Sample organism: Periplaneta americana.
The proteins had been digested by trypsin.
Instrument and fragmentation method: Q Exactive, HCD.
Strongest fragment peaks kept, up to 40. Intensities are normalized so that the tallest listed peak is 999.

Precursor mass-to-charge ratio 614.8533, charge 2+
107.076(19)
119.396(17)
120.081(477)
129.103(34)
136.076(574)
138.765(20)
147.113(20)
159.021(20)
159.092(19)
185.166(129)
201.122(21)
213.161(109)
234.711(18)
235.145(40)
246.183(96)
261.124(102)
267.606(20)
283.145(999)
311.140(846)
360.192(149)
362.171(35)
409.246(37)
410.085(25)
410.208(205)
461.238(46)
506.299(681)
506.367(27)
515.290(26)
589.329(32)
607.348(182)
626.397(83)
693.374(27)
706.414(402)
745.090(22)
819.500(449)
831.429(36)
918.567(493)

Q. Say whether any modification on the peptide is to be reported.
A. Nope.

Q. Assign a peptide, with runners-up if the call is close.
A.
- FYVIVTPYVK	very strong, 99%

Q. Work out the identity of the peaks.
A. imm(F) = 120.081, y1-H2O = 129.103, imm(Y) = 136.076, y1 = 147.113, VI-CO internal = 185.166, VT internal = 201.122, VI internal = 213.161, y2 = 246.183, PY internal = 261.124, a2 = 283.145, b2 = 311.140, PYV internal = 360.192, TPY internal = 362.171, y3 = 409.246, b3 = 410.208, VTPY internal = 461.238, y4 = 506.299, y5 = 607.348, y6 = 706.414, y7 = 819.500, y8 = 918.567

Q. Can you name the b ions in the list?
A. b2 and b3.

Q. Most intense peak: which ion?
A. The ion at m/z 283.145 is a2, corresponding to the first 2 residues (FY), charge 1+, minus CO.